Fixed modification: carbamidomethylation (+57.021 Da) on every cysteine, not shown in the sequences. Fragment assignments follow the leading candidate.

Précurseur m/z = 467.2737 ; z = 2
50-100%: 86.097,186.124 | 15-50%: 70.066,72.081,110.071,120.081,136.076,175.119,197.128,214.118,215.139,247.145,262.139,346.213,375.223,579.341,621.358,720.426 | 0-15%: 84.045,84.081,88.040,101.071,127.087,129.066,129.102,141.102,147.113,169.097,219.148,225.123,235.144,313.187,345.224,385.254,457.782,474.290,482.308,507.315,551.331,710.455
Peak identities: 186.124 = a2 | 86.097 = L/I immonium | 72.081 = V immonium | 375.223 = y3 | 720.426 = y6 | 214.118 = b2 | 120.081 = F immonium | 621.358 = y5 | 262.139 = y2 | 247.145 = int VF | 346.213 = int VVF | 147.113 = y1 | 129.102 = y1-H2O | 88.040 = D immonium | 474.290 = y4 | 84.081 = K-NH3 immonium | 219.148 = int VF-CO | 313.187 = b3
Best candidate: NVVFVIDK (confidence 99%)
Modified residues: none | Error: -0.3 ppm | Cleavages seen: 6 of 7 | Source protein: Inter-alpha-trypsin inhibitor heavy chain H4 (ITIH4, Q14624) | Position in protein: 274-281 | Protein's organism: Homo sapiens | Precursor neutral mass: 932.533 Da | Residues the ladder does not order: N1-V2

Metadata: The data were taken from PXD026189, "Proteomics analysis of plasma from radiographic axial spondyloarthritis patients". Material from Homo sapiens was analysed. Experimental condition: material: depleted plasma; treatment: adalimumab; clinical group: axial spondyloarthritis, non-responder. The proteins were cleaved with trypsin. Run on Q Exactive HF.